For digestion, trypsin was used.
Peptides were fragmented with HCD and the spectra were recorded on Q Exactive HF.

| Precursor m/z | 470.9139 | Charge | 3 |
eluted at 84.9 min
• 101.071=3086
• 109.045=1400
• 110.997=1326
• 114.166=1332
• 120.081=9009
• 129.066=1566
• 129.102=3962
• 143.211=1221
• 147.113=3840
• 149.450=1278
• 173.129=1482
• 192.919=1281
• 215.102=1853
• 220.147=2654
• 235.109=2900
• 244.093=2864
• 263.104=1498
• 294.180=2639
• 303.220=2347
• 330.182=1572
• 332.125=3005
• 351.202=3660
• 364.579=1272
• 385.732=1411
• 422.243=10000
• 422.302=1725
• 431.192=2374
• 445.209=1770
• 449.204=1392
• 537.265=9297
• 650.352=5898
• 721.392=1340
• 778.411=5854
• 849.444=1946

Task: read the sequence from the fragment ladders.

With m/z 470.9139 and charge 3+, the precursor has a neutral mass of 1409.720 Da.

y ladder, read from the C-terminal end, beginning with water plus a proton (19.018):
y1 147.113: +128.095 = K
y2 294.180: +147.067 = F
y3 351.202: +57.022 = G
y4 422.243: +71.041 = A
y5 537.265: +115.022 = possibly D
y6 650.352: +113.087 = L/I
y7 721.392: +71.040 = A
y8 778.411: +57.019 = G
y9 849.444: +71.033 = A
End of the y ladder to MH+: 561.28 = a gap that this step does not resolve

b series from the N-terminal end, starting value H+ (1.007):
b2 215.102: +214.095 = a gap that fits D + V (order open)
b4 449.204: +234.102 = a gap that fits A + Y, or F + S, or H + P (order open)

b 449.204 plus y 849.444 differs from the neutral mass plus two protons by 113.09 = L/I

The steps fix [214.095][234.102]LAGAL[115.022]AGFK, where a mass stands for residues that they leave open. L = Leu or Ile.

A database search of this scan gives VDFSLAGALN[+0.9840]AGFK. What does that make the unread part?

VD weighs 214.095, for the gap of 214.095.
FS weighs 234.100, for the gap of 234.102.
N[+0.9840] weighs 115.027, for the gap of 115.022.
Total: 1409.719 Da calculated, 1409.720 Da from the precursor.

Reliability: confident
Marked peaks:
101.071: internal AG-CO
120.081: imm(F)
129.066: internal AG
129.102: y1-H2O
147.113: y1
215.102: b2
235.109: internal FS
244.093: internal N[+0.9840]AG
263.104: internal DF
294.180: y2
351.202: y3
422.243: y4
431.192: b4-H2O
449.204: b4
537.265: y5
650.352: y6
721.392: y7
778.411: y8
849.444: y9